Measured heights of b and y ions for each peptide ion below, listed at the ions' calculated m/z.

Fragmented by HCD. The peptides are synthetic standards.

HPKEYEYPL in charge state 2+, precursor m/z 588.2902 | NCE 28
132.102	1	y1
229.155	999	y2
235.119	60	b2
328.164	2	b5++
363.214	4	b3
392.218	66	y3
392.685	6	b6++
474.217	63	b7++
492.257	6	b4
519.761	10	y8++
522.743	118	b8++
655.320	17	b5
784.362	79	b6
941.461	8	y7
947.426	368	b7
1038.514	46	y8

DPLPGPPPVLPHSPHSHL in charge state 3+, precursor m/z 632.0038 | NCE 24
132.102	101	y1
213.087	180	b2
269.161	46	y2
326.171	290	b3
423.224	22	b4
456.228	63	y8++
480.245	52	b5
590.305	68	y5
659.357	79	y12++
707.883	242	y13++
736.394	154	y14++
784.920	999	y15++
870.472	24	b9
911.448	83	y8

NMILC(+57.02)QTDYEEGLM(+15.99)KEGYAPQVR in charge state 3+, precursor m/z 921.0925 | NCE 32
175.119	207	y1
246.091	999	b2
274.187	46	y2
359.175	995	b3
472.259	64	b4
499.299	485	y4
570.336	263	y5
597.800	31	y10++
682.853	76	y12++
733.399	90	y6
747.375	72	y13++
790.421	404	y7
811.896	58	y14++
893.427	151	y15++
919.463	421	y8
950.941	80	y16++
1001.465	172	y17++
1047.558	212	y9
1065.494	91	y18++
1145.509	232	y19++
1194.594	150	y10
1202.051	173	y20++
1258.593	56	y21++
1364.699	118	y12
1493.742	75	y13
1622.784	54	y14

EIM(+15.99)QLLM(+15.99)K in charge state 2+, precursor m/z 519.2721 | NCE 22
147.113	512	y1
243.134	201	b2
294.148	645	y2
390.169	54	b3
398.209	999	y6++
407.232	747	y3
454.751	120	y7++
518.228	35	b4
520.316	538	y4
648.375	742	y5
744.396	48	b6
795.410	581	y6
891.431	56	b7
908.494	9	y7

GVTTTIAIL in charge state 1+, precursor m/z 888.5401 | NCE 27
157.097	56	b2
245.186	135	y2
258.145	223	b3
316.223	40	y3
359.193	42	b4
429.307	80	y4
460.240	321	b5
573.324	433	b6
644.361	999	b7
757.445	273	b8

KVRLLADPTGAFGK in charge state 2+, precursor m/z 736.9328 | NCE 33
147.113	157	y1
204.134	389	y2
351.203	334	y3
384.272	42	b3
398.756	30	b7++
422.240	69	y4
479.261	128	y5
497.806	25	b9++
526.317	110	b10++
561.835	150	b11++
580.309	16	y6
610.440	32	b5
623.351	20	y12++
635.369	43	b12++
663.880	25	b13++
672.885	46	y13++
677.362	479	y7
681.477	60	b6
792.389	27	y8
796.504	999	b7
863.426	23	y9
994.604	20	b9
1051.626	73	b10
1122.663	188	b11
1269.731	84	b12
1326.753	52	b13
1344.763	26	y13

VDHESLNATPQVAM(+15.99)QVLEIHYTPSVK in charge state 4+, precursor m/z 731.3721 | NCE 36
147.113	239	y1
246.181	117	y2
333.213	105	y3
352.162	370	b3
396.220	218	y10+++
398.185	97	b7++
416.222	263	y7++
430.266	999	y4
433.704	105	b8++
472.764	84	y8++
481.204	396	b4
484.228	99	b9++
531.314	448	y5
568.236	418	b5
593.827	117	y10++
652.680	170	y17+++
681.320	447	b6
694.377	451	y6
707.390	146	y12++
780.908	134	y13++
795.363	657	b7
816.427	195	y14++
831.436	639	y7
865.961	107	y15++
866.400	801	b8
929.990	47	y16++
944.520	302	y8
967.448	328	b9
978.517	276	y17++
1073.563	386	y9
1186.647	528	y10
1285.715	142	y11
1413.774	122	y12

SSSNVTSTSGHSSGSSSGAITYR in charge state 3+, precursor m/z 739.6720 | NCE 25
175.071	64	b2
175.119	7	y1
262.103	9	b3
338.182	12	y2
376.146	59	b4
439.230	32	y3
475.215	155	b5
552.314	32	y4
576.262	20	b6
623.351	14	y5
655.310	10	y13++
663.294	7	b7
680.373	38	y6
683.821	34	y14++
727.337	69	y15++
767.405	35	y7
777.861	95	y16++
821.377	281	y17++
854.437	15	y8
871.901	999	y18++
921.435	183	y19++
941.469	19	y9
978.456	118	y20++
998.490	33	y10
1021.972	152	y21++
1065.488	14	y22++
1085.522	32	y11
1172.554	52	y12
1366.635	8	y14